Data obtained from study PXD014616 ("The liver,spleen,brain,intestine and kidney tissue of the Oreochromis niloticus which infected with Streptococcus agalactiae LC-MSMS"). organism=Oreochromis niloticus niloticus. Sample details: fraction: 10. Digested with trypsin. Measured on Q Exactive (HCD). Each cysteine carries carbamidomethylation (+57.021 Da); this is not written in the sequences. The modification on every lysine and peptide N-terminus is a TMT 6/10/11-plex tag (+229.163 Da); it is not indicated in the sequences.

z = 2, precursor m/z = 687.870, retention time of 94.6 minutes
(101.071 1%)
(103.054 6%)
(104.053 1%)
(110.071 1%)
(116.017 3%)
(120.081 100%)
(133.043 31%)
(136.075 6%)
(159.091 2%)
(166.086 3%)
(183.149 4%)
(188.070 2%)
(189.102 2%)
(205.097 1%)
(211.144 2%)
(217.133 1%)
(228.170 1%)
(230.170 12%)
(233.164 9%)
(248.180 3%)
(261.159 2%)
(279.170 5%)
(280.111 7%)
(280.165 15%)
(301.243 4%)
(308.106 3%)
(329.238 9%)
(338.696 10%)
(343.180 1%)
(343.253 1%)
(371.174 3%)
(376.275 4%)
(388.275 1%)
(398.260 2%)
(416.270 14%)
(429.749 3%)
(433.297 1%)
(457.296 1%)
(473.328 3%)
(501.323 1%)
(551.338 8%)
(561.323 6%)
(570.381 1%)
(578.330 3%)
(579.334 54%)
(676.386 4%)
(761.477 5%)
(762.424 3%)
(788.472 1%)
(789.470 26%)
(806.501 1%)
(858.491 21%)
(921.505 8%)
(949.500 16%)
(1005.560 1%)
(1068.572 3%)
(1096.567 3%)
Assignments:
imm F: 120.081
imm C(cam): 133.043
imm Y: 136.075
y1+: 166.086
PL-CO internal: 183.149
PL internal: 211.144
whole tag: 230.170
y2-H2O+: 261.159
y2+: 279.170
CF-CO internal: 280.111
a1+: 301.243
CF internal: 308.106
b1+: 329.238
PLC internal: 371.174
a2+: 388.275
b2-H2O+: 398.260
b2+: 416.270
a3+: 551.338
b3-H2O+: 561.323
b3+: 579.334
b4+: 676.386
a5+: 761.477
b5+: 789.470
a6+: 921.505
b6+: 949.500
a7+: 1068.572
b7+: 1096.567
Top candidate: VSYPLCFIF (prob. 99%)
Modifications: only the fixed ones | Molecular formula: C65[13C]4H100N11[15N]O15S | Calculated mass: 1373.7256 Da | Intensity explained: 77% | Backbone bonds with an ion: 8 of 8 | Precursor neutral mass: 1373.725 Da